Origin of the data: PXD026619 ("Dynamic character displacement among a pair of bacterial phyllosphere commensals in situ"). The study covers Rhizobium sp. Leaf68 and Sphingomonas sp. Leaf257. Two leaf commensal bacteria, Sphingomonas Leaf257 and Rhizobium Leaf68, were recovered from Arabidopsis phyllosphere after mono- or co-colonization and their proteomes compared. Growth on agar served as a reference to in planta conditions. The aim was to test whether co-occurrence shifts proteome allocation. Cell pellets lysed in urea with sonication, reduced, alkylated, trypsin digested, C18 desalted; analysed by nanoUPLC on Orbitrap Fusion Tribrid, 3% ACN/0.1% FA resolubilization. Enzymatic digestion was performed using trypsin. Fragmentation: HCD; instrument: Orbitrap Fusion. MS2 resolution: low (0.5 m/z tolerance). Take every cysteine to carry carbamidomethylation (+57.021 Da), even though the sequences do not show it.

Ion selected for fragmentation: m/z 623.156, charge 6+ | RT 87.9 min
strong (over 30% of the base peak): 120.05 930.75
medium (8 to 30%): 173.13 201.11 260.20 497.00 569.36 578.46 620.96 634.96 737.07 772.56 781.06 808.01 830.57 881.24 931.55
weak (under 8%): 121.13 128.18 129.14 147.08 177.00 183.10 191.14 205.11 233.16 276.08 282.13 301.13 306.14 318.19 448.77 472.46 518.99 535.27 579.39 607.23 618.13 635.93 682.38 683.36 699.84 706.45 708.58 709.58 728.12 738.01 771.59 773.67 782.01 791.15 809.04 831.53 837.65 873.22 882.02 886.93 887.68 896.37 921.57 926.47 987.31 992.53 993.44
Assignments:
120.05 → immonium F
129.14 → y1-H2O
147.08 → y1
173.13 → a2
183.10 → b2-H2O
201.11 → b2
260.20 → y2
497.00 → y9^2
569.36 → y5
578.46 → y10^2
620.96 → b19^3
634.96 → y11^2
706.45 → y6
737.07 → y13^2
772.56 → y14^2
808.01 → y15^2
930.75 → b19^2
992.53 → y9
993.44 → y9+i
Sequence: VTVPAHPVDKVVDTTGAGDLFAAGFLYGQTHGHDLK
Estimated probability: 0.99
Formula: C169H257N45O51 | Monoisotopic mass: 3732.8900 Da | Cleavages seen: 12 of 35 | Order not fixed by the main ion series: V1-T2, V3-D19, L20-F21, G24-F25, G28-T30, G32-D34